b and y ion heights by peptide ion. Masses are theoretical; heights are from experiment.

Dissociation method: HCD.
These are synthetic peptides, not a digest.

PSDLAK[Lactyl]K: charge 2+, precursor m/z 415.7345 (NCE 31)
147.113,16 (y1) / 185.092,16 (b2) / 300.119,13 (b3)
347.229,17 (y2) / 413.203,5 (b4) / 418.266,13 (y3)
484.240,6 (b5) / 531.350,13 (y4) / 646.377,26 (y5)
733.409,100 (y6)

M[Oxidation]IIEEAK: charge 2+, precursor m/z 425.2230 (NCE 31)
147.113,35 (y1) / 218.150,67 (y2) / 261.127,22 (b2)
295.163,12 (y5 2+) / 347.193,22 (y3) / 351.705,1 (y6 2+)
374.211,11 (b3) / 476.235,44 (y4) / 503.253,4 (b4)
589.319,100 (y5) / 632.296,4 (b5) / 702.403,18 (y6)

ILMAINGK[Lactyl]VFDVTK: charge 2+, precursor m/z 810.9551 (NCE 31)
147.113,10 (y1) / 227.175,100 (b2) / 248.160,9 (y2)
347.229,16 (y3) / 358.216,33 (b3) / 429.253,39 (b4)
462.256,3 (y4) / 542.337,6 (b5) / 596.832,3 (y10 2+)
609.324,25 (y5) / 708.393,20 (y6) / 913.518,2 (b8)
965.530,31 (y8) / 1079.573,54 (y9) / 1192.657,16 (y10)
1263.694,31 (y11) / 1394.735,21 (y12) / 1507.819,2 (y13)

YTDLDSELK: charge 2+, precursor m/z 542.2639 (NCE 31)
147.113,19 (y1) / 260.197,19 (y2) / 265.118,31 (b2)
296.153,1 (y5 2+) / 352.695,1 (y6 2+) / 380.145,11 (b3)
389.239,5 (y3) / 410.208,1 (y7 2+) / 476.271,24 (y4)
591.298,27 (y5) / 704.383,34 (y6) / 819.409,100 (y7)
920.457,71 (y8)